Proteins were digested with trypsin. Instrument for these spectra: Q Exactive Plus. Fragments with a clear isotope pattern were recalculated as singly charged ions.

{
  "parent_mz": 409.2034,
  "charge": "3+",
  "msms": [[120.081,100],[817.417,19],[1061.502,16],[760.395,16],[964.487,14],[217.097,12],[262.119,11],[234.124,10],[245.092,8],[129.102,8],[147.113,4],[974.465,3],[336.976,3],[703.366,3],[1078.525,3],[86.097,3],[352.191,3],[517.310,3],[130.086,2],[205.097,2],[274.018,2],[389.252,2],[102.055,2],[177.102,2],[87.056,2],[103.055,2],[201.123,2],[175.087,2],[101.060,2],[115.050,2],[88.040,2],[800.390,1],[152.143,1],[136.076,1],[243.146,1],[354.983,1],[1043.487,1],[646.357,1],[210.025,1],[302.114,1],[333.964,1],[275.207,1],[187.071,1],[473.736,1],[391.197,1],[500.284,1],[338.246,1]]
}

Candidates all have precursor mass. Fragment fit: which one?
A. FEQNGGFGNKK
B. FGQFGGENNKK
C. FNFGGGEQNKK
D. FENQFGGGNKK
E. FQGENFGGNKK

Answer: C

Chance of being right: 99%
Peak labels:
87.056 → imm. N
102.055 → imm. E
115.050 → int GG
120.081 → imm. F
129.102 → y1-H2O
130.086 → y1-NH3
147.113 → y1
177.102 → int FG-CO
187.071 → int GE
205.097 → int FG
234.124 → a2
243.146 → int NK
245.092 → b2-NH3
262.119 → b2
275.207 → y2
352.191 → y6^2+
389.252 → y3
500.284 → y4-NH3
517.310 → y4
646.357 → y5
760.395 → y7
800.390 → y8-NH3
817.417 → y8
964.487 → y9
1061.502 → y10-NH3
1078.525 → y10